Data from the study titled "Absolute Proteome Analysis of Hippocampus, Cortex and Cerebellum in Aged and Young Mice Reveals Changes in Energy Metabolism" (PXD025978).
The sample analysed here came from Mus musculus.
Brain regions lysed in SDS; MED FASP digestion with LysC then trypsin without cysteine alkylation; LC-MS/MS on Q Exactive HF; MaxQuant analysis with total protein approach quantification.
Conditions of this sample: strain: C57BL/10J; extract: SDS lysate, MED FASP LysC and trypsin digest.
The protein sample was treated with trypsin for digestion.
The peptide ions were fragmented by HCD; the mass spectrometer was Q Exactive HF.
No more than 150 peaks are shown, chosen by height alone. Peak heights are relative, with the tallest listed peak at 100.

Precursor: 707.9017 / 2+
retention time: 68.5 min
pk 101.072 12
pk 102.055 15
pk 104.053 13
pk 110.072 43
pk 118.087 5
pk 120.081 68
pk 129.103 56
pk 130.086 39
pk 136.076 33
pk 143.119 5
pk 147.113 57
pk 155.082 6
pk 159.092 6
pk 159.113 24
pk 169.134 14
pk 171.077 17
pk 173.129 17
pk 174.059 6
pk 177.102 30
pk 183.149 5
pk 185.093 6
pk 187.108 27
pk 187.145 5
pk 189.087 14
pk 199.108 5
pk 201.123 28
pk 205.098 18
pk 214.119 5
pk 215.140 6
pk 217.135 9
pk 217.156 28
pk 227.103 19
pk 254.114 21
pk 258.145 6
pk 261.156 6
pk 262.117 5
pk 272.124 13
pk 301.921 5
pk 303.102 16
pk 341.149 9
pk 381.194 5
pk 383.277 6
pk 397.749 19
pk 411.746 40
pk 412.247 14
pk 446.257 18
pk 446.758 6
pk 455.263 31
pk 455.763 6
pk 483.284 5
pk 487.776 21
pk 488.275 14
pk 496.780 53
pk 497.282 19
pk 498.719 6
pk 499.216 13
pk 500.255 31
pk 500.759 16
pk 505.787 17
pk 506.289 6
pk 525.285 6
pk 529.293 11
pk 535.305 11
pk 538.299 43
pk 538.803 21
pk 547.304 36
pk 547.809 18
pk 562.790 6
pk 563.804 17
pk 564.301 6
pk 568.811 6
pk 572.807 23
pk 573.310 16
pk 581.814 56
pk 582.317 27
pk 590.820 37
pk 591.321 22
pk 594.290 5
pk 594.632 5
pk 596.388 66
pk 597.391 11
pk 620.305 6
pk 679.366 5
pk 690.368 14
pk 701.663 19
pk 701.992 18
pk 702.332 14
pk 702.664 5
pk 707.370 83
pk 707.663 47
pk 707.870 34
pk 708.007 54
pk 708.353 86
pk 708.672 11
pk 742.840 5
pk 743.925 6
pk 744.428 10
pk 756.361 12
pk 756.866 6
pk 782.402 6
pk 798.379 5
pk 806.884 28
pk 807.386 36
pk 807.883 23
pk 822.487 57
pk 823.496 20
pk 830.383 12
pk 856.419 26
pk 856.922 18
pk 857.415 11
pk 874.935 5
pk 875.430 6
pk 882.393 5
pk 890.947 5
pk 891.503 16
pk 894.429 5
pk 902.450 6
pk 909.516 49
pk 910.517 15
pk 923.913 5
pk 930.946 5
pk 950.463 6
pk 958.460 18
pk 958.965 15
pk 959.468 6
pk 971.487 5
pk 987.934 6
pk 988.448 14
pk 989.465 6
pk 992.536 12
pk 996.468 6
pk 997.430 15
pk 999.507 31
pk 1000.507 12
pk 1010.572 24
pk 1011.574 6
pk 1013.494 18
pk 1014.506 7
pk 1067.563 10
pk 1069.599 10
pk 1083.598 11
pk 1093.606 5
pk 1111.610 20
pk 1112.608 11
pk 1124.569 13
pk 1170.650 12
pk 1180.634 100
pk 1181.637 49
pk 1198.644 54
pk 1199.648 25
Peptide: LLRVNPESTTSVV [high, 99%]
Calculated mass: 1413.7827 Da | Error: +4.3 ppm | Explained intensity: 33% | Protein: Exocyst complex component 8 (Exoc8, Q6PGF7) | Location: 704-716 | Taxon: Mus musculus | Precursor neutral mass: 1413.789 Da
Fragment ions: 102.055: imm(E), 118.087: y(1), 217.156: y(2), 341.149: NPE internal, 383.277: b(3), 411.746: b(7)(2+), 412.247: b(7)(2+) iso1, 446.257: b(8)-H2O(2+), 446.758: b(8)-H2O(2+) iso1, 455.263: b(8)(2+), 455.763: b(8)(2+) iso1, 496.780: b(9)-H2O(2+), 497.282: b(9)-H2O(2+) iso1, 505.787: b(9)(2+), 506.289: b(9)(2+) iso1, 547.304: b(10)-H2O(2+), 547.809: b(10)-H2O(2+) iso1, 590.820: b(11)-H2O(2+), 591.321: b(11)-H2O(2+) iso1, 596.388: b(5), 597.391: b(5) iso1, 822.487: b(7), 823.496: b(7) iso1, 891.503: b(8)-H2O, 909.516: b(8), 910.517: b(8) iso1, 1010.572: b(9), 1011.574: b(9) iso1, 1093.606: b(10)-H2O, 1111.610: b(10), 1112.608: b(10) iso1, 1170.650: a(11), 1180.634: b(11)-H2O, 1181.637: b(11)-H2O iso1, 1198.644: b(11), 1199.648: b(11) iso1